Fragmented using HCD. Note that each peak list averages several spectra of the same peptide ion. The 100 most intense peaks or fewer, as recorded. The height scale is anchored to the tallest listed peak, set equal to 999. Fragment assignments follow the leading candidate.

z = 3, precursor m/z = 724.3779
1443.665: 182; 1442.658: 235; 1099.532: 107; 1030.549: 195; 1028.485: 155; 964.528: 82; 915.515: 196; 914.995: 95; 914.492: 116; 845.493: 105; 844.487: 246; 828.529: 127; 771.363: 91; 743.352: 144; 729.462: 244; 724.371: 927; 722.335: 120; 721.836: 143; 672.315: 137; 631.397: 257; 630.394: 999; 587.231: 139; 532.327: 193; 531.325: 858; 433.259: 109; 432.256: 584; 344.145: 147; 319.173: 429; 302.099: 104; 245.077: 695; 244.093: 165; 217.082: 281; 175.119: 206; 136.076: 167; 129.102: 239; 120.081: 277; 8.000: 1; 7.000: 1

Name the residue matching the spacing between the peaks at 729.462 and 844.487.
The residue matching the gap of 115.025 is aspartate (D), residue mass 115.027.

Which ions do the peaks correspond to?
y1 = 175.119 | a2 = 217.082 | int(NE) = 244.093 | b2 = 245.077 | int(DAD) = 302.099 | y3 = 319.173 | b3 = 344.145 | y4 = 432.256 | y4+i = 433.259 | y5 = 531.325 | y5+i = 532.327 | b5 = 587.231 | y6 = 630.394 | y6+i = 631.397 | b13(2+) = 721.836 | b13(2+)+i = 722.335 | precursor(3+) = 724.371 | y7 = 729.462 | y8 = 844.487 | y8+i = 845.493 | y17(2+) = 914.492 | y17(2+)+i = 914.995 | b9 = 1028.485 | y10 = 1030.549 | b13 = 1442.658 | b13+i = 1443.665

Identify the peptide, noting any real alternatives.
1) DEVNELAKELDADVVVIGSR [99%]

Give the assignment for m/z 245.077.
Peak at m/z 245.077, assigned b2: the first 2 residues (DE), charge 1+.